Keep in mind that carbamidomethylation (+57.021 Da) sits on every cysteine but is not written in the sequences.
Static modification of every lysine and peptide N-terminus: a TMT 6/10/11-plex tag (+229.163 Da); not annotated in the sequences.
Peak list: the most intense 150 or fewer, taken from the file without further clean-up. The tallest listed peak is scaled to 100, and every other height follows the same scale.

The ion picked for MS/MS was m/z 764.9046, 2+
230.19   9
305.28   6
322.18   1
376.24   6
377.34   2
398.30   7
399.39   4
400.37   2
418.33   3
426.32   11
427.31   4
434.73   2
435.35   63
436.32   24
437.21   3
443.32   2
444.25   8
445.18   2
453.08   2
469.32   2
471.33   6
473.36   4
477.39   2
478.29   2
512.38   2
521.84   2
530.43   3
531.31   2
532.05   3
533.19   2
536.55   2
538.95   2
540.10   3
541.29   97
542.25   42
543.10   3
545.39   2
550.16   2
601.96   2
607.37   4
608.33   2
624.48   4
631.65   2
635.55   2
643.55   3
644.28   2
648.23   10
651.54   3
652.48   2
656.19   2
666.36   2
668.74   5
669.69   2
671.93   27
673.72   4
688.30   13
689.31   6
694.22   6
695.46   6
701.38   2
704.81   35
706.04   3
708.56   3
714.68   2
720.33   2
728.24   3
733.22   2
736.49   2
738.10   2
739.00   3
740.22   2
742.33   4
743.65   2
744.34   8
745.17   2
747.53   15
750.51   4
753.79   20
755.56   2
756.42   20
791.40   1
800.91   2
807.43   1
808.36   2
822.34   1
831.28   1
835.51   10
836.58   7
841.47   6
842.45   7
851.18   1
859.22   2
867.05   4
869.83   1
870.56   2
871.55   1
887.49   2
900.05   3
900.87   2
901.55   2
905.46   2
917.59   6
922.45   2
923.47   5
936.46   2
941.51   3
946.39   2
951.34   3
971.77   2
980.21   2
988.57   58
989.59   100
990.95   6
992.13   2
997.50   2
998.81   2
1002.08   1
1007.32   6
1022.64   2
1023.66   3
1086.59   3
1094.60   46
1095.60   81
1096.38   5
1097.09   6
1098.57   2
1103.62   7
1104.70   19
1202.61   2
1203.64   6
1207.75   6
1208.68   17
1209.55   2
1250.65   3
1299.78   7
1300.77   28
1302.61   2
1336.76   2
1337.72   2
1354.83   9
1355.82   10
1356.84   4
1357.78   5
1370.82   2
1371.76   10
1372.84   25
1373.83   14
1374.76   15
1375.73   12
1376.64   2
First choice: PVDFFSGDIFR
Conf.: 0.99
Alternatives: n/a
Modified residues: only the fixed ones
Calculated monoisotopic mass: 1527.7925 Da
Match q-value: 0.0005
Protein: Oxysterol-binding protein 9 (PAPYR_4376, A0ABQ8USB9)
Residues: 338-348
Fragment ions: y3 +IFR (435.35) | y5 +GD (607.37) | y7 +FS (841.47) | y8 +F (988.57) | y9 +D (1103.62) | y10 +V (1202.61) | b2 +PV (426.32) | b3 +D (541.29) | b4 +F (688.30) | b5 +F (835.51) | b6 +S (922.45) | b8 +GD (1094.60) | b9 +I (1207.75) | b10 +F (1354.83) | y2-NH3 (305.28) | y9-NH3 (1086.59) | a2 (398.30) | b2 iso1 (427.31) | y3 iso1 (436.32) | b3 iso1 (542.25) | y5 iso1 (608.33) | b4 iso1 (689.31)

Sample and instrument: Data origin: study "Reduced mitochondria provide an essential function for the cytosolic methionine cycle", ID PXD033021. Derived from Paratrimastix pyriformis. Experimental condition: material: cells; tmt channels: differential centrifugation subcellular fractions (LOPIT). enzyme=trypsin. MS instrument: Orbitrap Fusion | fragmentation: CID. Fragment m/z values are accurate only to about 0.5.